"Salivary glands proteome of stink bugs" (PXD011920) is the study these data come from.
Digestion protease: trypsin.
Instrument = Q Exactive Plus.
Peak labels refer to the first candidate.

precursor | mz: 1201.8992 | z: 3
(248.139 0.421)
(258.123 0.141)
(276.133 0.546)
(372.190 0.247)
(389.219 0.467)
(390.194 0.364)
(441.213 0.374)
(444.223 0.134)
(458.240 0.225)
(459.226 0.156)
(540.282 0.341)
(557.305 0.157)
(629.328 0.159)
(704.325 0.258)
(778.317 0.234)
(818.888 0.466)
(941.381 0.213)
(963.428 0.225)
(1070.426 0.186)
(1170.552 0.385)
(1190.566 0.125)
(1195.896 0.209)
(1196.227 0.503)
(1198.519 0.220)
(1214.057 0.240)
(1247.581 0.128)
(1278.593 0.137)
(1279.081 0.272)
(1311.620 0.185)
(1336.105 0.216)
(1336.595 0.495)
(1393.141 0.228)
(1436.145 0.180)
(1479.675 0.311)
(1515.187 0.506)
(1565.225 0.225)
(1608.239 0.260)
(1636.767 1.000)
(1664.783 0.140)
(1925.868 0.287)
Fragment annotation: 390.194 [y4]; 778.317 [y8]; 941.381 [y9]; 1070.426 [y10]; 1198.519 [y11]; 1311.620 [y12]; 1636.767 [y15]; 818.888 [y15++]; 1925.868 [y18]; 963.428 [y18++]; 1170.552 [y22++]; 1214.057 [y23++]; 1278.593 [y24++]; 1336.105 [y25++]; 1436.145 [y27++]; 1479.675 [y28++]; 1515.187 [y29++]; 1608.239 [y31++]; 1664.783 [y32++]; 276.133 [b2]; 389.219 [b3]; 258.123 [b2-H2O]; 372.190 [b3-NH3]; 458.240 [b4-H2O]; 459.226 [b4-NH3]; 557.305 [b5-H2O]; 629.328 [b6-NH3]; 1247.581 [b12-NH3]; 248.139 [a2]; 1195.896 [parent-H2O+++]; 1196.227 [parent-NH3+++]; 1336.595 [y25++ iso1]
Putative peptide: QFISVASSIDESPFGISSDPEVLKEYGSEDGEGK
Conf.: almost certain, 99%
Modifications: none; Chemical formula: C157H239N37O60; Precursor error: -0.8 ppm; Share of listed intensity explained: 83%; Cleavages seen: 17 of 33; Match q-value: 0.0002; Observed mass: 3602.676 Da; Order not shown by the fragments: Q1-F2, S4-V5, S8-I9, P13-I16, S17-D19, P20-V22, G27-D30, G31-K34